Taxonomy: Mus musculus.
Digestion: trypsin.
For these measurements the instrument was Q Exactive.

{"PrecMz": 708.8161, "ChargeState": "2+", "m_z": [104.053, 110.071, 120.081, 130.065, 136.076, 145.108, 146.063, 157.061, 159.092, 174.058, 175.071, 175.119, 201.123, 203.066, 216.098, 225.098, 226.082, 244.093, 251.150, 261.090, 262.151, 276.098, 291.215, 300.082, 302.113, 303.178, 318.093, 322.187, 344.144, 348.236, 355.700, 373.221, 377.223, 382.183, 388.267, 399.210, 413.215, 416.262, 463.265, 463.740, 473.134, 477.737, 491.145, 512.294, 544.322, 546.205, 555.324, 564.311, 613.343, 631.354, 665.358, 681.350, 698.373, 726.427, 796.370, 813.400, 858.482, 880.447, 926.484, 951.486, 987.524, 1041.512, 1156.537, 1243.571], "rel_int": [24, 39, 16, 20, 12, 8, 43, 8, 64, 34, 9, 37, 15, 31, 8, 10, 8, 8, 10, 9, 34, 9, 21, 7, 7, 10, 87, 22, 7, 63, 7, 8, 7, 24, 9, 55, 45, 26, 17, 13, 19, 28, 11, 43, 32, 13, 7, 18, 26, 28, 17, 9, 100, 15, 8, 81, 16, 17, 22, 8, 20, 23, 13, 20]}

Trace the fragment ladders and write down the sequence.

The neutral mass calculated from the precursor m/z 708.8161 and charge 2+ is 1415.618 Da.

y ions read from the C-terminal end; the starting point is water plus a proton (19.018):
y1 175.119: +156.101 = R
y2 262.151: +87.032 = S
y3 399.210: +137.059 = H
y4 512.294: +113.084 = L/I
y5 698.373: +186.079 = W
y6 813.400: +115.027 = D
y7 926.484: +113.084 = L/I
y8 1041.512: +115.028 = D
y9 1156.537: +115.025 = D
y10 1243.571: +87.034 = S
Subtract the last y ion from the whole peptide (MH+): 173.05 = M with the terminal +42.01

With a proton (1.007) as the starting point, the b ladder from the N-terminus reads:
b1 174.058: +173.051 = M with the terminal +42.01
b2 261.090: +87.032 = S
b4 491.145: +230.055 = maybe D + D

Assigned peptide [+42.0106]-MSDDIDWLHSR, theoretical mass 1415.614 Da. These steps cannot tell L from I.

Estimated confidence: 99%
Assigned peaks: 175.119 is y1; 262.151 is y2; 399.210 is y3; 512.294 is y4; 698.373 is y5; 813.400 is y6; 926.484 is y7; 1041.512 is y8; 1156.537 is y9; 1243.571 is y10; 174.058 is b1; 261.090 is b2; 491.145 is b4; 382.183 is y3-NH3; 681.350 is y5-NH3; 796.370 is y6-NH3; 473.134 is b4-H2O; 146.063 is a1; 175.071 is int. SD-CO; 203.066 is int. SD; 225.098 is int. HS; 251.150 is int. LH; 300.082 is int. SDD-H2O; 302.113 is int. DW; 318.093 is int. SDD; 344.144 is int. DDI; 104.053 is immonium M; 110.071 is immonium H; 159.092 is immonium W